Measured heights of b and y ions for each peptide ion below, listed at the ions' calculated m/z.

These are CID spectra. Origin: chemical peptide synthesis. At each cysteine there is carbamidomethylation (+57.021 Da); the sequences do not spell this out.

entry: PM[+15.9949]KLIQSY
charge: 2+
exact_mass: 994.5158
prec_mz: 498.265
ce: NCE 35
mz: [727.417,269.113,407.728,182.081,599.359,751.435,397.172,486.274,245.095,364.212,373.190,814.449,898.470,376.221,623.340,449.739,510.256]
intensity: [1000,970,758,697,697,455,394,333,303,303,303,242,212,182,91,61,61]
assignment: ["b6","y2","b7++","y1","b5","y6","y3","b4","b2","b6++","b3","b7","y7","y6++","y5","y7++","y4"]

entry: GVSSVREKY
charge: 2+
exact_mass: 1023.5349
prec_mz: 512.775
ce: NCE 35
mz: [434.730,868.452,715.373,422.238,843.468,595.320,781.420,182.081,310.176,391.214,694.388,157.097,586.331,244.129,430.230,439.219,347.698,484.264,293.669]
intensity: [1000,410,240,220,220,150,140,120,100,100,100,80,60,50,50,50,40,40,10]
assignment: ["y7++","y7","b7","b8++","b8","y4","y6","y1","y2","y6++","y5","b2","b6","b3","b5","y3","y5++","y8++","b6++"]

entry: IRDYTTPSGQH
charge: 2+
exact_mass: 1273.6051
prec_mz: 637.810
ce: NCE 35
mz: [1119.543,750.378,525.242,626.289,991.484,1005.427,548.283,581.268,560.275,385.219,890.400,934.463,649.330,341.157,270.192,428.189,727.337,445.704,284.135,313.648,496.246,503.217,325.169]
intensity: [1000,640,590,130,120,120,110,110,100,90,90,90,70,60,50,50,50,40,30,30,30,20,10]
assignment: ["b10","b6","y5","y6","b9","y9","b4","y10++","b10++","b3","y8","b8","b5","y3","b2","y4","y7","y8++","y2","y6++","b9++","y9++","b5++"]

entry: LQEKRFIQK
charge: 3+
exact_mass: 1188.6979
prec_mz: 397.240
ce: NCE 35
mz: [474.785,410.264,538.814,522.303,242.150,371.193,147.113,458.274,346.216,388.255,401.732,499.287,802.457,535.324,328.198,691.425,275.171]
intensity: [1000,711,482,265,253,181,84,84,72,72,72,72,72,48,36,24,12]
assignment: ["y7++","y6++","y8++","b8++","b2","b3","y1","b7++","y5++","y3","b6++","b4","b6","y4","b5++","y5","y2"]

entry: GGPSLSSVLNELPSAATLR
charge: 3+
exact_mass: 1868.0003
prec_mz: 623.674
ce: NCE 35
mz: [715.410,358.208,1041.521,1154.605,592.835,729.402,586.283,460.288,828.494,412.219,531.325,685.352,829.460,499.251,798.436,414.751,536.293,479.272,618.357,785.944,642.370,912.479,299.135,288.203,389.251,906.497,1071.579,957.536]
intensity: [1000,674,582,500,372,360,233,221,221,174,163,163,140,116,116,105,93,81,70,70,47,47,35,23,23,23,23,12]
assignment: ["y7","y7++","b11","b12","y11++","y14++","b7","y4","y8","b5","y5","b8","y16++","b6","b9","y8++","y10++","y9++","y6","y15++","y12++","b10","b4","y2","y3","y18++","y10","y9"]

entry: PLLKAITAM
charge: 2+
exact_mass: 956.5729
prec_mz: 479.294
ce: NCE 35
mz: [747.443,808.529,404.768,636.444,737.492,211.144,634.359,221.095,452.323,150.058,322.143,435.227,860.527,324.228,374.225,523.360,430.767,506.264,369.250,317.683,318.726]
intensity: [1000,630,530,390,360,310,250,240,240,220,160,140,110,90,80,70,50,40,20,10,10]
assignment: ["y7","b8","b8++","b6","b7","b2","y6","y2","b4","y1","y3","y4","y8","b3","y7++","b5","y8++","y5","b7++","y6++","b6++"]

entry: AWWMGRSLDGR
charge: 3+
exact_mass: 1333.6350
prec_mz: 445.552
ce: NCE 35
mz: [539.267,258.124,380.707,230.629,232.140,347.167,394.687,494.745,547.283,552.258,575.244,632.265]
intensity: [1000,180,70,50,40,20,20,20,10,10,10,10]
assignment: ["y9++","b2","y7++","y4++","y2","y3","b6++","b8++","y5","b9++","b4","b5"]